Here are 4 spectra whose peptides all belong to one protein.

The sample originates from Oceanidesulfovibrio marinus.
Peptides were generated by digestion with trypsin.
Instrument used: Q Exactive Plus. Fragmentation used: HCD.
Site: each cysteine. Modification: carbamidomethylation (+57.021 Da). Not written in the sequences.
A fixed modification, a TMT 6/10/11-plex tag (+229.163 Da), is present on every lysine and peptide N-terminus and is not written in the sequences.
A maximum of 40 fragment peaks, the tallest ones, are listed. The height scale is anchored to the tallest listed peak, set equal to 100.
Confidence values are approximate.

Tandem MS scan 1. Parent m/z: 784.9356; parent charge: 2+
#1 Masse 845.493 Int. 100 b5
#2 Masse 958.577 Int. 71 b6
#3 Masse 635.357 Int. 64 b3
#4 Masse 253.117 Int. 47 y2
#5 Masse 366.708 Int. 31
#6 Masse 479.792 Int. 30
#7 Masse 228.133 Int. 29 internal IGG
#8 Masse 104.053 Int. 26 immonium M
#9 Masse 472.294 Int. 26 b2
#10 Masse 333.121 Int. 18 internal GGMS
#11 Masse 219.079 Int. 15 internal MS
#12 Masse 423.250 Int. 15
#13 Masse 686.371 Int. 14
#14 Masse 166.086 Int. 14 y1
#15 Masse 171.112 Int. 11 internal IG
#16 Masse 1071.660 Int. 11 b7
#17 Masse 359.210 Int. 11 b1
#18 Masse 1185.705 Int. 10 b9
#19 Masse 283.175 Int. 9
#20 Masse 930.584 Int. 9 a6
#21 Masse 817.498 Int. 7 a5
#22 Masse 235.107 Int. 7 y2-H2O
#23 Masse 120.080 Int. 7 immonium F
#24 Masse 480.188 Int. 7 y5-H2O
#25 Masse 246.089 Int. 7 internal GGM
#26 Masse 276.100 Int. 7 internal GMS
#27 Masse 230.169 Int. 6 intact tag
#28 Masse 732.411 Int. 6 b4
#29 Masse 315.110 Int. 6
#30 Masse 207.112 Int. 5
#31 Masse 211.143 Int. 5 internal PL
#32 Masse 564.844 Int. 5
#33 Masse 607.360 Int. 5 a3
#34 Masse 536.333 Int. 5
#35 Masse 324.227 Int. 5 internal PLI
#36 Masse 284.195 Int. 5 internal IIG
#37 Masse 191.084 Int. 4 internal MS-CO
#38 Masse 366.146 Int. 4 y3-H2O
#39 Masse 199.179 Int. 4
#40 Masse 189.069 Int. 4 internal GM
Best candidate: EIYPLIIGGMSF
Est. probability: 99%
Other candidates: nothing close

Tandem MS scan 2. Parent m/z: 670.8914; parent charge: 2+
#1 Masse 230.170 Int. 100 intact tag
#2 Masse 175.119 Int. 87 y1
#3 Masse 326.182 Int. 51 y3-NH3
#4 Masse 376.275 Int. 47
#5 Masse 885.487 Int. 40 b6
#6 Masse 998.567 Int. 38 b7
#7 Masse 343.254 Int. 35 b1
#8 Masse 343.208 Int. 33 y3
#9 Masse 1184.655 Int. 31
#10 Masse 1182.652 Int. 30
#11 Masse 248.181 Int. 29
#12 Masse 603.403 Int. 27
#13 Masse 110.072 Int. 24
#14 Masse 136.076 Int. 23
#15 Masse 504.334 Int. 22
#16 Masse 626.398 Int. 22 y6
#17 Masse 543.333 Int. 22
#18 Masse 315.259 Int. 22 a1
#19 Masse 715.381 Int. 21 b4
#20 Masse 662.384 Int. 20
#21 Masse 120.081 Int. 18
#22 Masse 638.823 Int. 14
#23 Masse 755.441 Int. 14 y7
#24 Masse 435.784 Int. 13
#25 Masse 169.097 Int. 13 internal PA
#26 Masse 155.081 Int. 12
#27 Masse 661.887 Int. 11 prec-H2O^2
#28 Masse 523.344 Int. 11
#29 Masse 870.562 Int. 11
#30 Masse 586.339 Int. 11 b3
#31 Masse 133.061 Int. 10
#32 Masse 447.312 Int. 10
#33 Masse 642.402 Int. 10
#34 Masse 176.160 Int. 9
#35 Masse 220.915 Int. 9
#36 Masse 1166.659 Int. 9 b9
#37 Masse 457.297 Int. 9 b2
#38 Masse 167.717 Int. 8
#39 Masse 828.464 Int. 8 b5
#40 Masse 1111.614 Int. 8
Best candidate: LNEELGIPAR
Est. probability: 99%
Other candidates: nothing close

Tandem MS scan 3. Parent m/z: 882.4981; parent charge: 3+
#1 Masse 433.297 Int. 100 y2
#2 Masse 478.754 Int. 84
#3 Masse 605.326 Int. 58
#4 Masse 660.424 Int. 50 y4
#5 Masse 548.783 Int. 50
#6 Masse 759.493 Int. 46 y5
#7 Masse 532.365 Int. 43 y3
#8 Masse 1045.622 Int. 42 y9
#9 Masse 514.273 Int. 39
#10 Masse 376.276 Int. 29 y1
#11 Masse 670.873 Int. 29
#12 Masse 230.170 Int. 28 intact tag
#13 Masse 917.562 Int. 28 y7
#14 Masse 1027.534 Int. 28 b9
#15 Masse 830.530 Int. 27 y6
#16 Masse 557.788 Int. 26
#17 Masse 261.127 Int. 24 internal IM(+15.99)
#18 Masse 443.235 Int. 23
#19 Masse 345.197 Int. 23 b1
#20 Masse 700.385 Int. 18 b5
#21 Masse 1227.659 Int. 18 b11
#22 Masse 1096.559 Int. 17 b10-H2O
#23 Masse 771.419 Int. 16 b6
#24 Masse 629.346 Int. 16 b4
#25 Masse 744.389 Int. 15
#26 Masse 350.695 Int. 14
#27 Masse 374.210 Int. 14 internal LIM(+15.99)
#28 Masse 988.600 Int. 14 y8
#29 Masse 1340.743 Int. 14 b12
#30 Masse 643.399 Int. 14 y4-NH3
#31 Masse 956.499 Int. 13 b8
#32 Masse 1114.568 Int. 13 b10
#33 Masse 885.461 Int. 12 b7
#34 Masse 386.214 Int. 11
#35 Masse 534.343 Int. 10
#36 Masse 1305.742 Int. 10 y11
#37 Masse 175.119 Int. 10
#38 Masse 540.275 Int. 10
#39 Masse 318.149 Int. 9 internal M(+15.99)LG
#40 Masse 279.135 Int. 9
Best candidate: N(+0.98)GNIAANAASLIM(+15.99)LGASAVQVGK
Est. probability: 98%
Other candidates: nothing close

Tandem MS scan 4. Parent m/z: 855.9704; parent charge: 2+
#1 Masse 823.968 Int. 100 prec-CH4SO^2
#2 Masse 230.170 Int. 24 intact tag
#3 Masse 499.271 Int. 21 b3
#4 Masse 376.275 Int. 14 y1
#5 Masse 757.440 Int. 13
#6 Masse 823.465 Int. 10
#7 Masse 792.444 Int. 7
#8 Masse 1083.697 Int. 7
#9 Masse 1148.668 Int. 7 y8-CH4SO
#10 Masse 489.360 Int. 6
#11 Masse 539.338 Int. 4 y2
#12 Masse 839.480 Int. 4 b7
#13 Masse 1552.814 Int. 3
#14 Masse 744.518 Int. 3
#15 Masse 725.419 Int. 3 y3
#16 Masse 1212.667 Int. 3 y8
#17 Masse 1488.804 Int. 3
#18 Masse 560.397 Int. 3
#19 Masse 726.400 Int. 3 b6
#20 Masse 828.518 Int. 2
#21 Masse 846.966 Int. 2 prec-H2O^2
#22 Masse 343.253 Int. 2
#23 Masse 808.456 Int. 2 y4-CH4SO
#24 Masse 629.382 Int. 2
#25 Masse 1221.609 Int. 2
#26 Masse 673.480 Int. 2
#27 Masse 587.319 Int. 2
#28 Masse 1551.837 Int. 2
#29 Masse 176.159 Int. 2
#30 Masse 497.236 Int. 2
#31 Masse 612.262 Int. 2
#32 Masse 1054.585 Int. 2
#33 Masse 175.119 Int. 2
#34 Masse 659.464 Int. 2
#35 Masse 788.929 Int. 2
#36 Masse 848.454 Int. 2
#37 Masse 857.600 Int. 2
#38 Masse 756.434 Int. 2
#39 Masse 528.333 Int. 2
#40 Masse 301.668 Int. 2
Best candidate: PGDGGLLM(+15.99)WYK
Est. probability: 99%
Other candidates: nothing close

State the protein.
glutamate synthase (NADPH) (DQK91_01380, A0A6P1ZLD3).

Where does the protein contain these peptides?
EIYPLIIGGMSF (187-198), LNEELGIPAR (216-225), PGDGGLLMWYK (284-294), NGNIAANAASLIMLGASAVQVGK (425-447).

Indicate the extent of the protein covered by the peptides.
Covered residues: 56/545 (10%).